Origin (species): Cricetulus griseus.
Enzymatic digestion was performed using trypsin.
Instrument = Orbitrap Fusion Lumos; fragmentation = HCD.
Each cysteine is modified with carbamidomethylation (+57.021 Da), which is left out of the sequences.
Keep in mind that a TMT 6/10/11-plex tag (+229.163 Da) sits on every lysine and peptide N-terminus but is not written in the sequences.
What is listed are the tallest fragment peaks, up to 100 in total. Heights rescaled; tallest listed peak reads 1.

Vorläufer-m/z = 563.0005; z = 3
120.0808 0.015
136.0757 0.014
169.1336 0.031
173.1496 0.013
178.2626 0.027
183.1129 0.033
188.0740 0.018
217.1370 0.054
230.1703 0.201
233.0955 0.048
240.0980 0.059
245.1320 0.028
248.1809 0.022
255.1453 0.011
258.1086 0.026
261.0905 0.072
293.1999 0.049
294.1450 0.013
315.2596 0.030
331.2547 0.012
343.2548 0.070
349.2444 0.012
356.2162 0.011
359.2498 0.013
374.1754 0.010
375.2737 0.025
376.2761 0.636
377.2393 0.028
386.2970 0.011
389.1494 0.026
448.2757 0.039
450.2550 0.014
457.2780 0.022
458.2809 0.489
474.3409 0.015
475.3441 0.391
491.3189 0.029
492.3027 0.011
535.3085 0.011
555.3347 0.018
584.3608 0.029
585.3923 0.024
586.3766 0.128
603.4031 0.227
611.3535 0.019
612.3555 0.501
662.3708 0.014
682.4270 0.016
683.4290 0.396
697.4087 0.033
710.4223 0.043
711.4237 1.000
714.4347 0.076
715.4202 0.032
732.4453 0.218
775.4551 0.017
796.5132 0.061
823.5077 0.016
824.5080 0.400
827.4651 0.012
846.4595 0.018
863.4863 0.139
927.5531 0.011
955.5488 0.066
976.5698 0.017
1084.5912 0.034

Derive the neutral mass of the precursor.
1685.980 Da. Working: subtract the proton mass 1.00728 from the m/z, then multiply by 3.

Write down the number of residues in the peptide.
It has 11 residues.

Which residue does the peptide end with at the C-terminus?
K = lysine.

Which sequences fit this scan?
LDPGVIMEQVK, 99%

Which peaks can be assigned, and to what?
m/z 376.2761: y1
m/z 475.3441: y2
m/z 603.4031: y3
m/z 732.4453: y4
m/z 863.4863: y5
m/z 976.5698: y6
m/z 343.2548: b1
m/z 458.2809: b2
m/z 555.3347: b3
m/z 612.3555: b4
m/z 711.4237: b5
m/z 824.5080: b6
m/z 955.5488: b7
m/z 1084.5912: b8
m/z 359.2498: y1-NH3
m/z 585.3923: y3-H2O
m/z 586.3766: y3-NH3
m/z 714.4347: y4-H2O
m/z 715.4202: y4-NH3
m/z 846.4595: y5-NH3
m/z 315.2596: a1
m/z 584.3608: a4
m/z 683.4290: a5
m/z 796.5132: a6
m/z 927.5531: a7
m/z 217.1370: internal IM-CO
m/z 233.0955: internal ME-CO
m/z 240.0980: internal EQ-H2O
m/z 245.1320: internal IM
m/z 258.1086: internal EQ
m/z 261.0905: internal ME
m/z 374.1754: internal IME
m/z 389.1494: internal MEQ
m/z 230.1703: whole tag

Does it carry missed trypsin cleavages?
None were missed.

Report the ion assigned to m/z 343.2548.
Assignment for m/z 343.2548: b1, i.e. the first residue (L), charge 1+.

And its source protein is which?
Mitochondrial import inner membrane translocase subunit (Timm13, A0A3L7HHK7), residues 17 to 27.